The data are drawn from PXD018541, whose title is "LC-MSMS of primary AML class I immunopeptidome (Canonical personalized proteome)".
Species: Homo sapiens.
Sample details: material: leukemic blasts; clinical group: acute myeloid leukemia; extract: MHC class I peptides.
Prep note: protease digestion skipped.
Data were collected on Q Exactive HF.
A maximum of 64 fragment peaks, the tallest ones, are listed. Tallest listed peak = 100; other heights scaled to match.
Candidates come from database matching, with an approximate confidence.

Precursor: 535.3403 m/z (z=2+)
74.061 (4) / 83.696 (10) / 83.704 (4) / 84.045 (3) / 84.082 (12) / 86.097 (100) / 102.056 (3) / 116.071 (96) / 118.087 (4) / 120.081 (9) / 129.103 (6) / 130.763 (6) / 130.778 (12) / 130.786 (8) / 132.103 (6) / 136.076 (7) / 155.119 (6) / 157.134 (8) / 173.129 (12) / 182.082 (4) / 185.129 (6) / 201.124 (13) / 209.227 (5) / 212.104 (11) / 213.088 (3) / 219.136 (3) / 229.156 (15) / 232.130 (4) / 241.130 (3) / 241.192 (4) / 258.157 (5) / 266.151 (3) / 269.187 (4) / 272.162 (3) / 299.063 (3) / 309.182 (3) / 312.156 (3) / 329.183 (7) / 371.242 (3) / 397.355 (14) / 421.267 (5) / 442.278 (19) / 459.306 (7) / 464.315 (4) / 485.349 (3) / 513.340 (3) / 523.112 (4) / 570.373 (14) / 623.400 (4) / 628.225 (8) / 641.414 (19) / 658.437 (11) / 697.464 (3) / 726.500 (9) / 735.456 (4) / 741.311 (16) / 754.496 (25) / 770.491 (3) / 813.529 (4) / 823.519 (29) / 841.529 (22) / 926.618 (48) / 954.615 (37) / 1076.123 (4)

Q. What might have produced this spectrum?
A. TRLAKALSLP
Match confidence: 99%

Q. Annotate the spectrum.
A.
116.071: y1 +P
229.156: y2 +L
258.157: b2 +TR
371.242: b3 +L
442.278: b4 +A
570.373: b5 +K
641.414: b6 +A
754.496: b7 +L
841.529: b8 +S
421.267: b8^2
954.615: b9 +L
241.130: b2-NH3
623.400: b6-H2O
823.519: b8-H2O
74.061: a1
726.500: a7
813.529: a8
926.618: a9
157.134: LA-CO internal
173.129: LS-CO internal
185.129: LA internal
201.124: LS internal
272.162: ALS internal
84.082: immonium K-NH3
86.097: immonium L/I

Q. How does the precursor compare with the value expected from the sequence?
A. Calculated m/z: 535.3400; error: +0.5 ppm.

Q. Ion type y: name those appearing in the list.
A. y1 and y2.

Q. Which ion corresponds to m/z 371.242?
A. mz=371.242; ion=b3; description=the first 3 residues (TRL), charge 1+